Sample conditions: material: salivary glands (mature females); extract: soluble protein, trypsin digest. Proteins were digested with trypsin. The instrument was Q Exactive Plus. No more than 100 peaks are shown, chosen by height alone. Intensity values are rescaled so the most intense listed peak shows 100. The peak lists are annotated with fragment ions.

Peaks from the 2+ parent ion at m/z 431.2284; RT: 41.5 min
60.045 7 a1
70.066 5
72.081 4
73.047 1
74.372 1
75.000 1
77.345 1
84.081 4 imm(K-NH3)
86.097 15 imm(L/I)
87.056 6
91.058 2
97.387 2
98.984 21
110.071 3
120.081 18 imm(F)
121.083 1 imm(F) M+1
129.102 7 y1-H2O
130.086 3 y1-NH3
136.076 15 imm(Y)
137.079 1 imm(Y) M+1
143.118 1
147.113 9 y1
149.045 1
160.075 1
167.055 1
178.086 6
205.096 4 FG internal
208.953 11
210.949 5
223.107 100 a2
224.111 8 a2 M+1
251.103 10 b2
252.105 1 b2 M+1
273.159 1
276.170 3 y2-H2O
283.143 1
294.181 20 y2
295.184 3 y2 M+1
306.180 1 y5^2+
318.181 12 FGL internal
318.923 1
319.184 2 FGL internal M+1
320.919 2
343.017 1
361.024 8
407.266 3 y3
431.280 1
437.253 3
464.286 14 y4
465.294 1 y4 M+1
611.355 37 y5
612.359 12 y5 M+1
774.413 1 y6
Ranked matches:
* SYFGLFK [99%]
Chemical formula: C44H60N8O10; Monoisotopic mass: 860.4432 Da; Intensity explained: 78%; Backbone bonds with an ion: 6 of 6; Measured neutral mass: 860.442 Da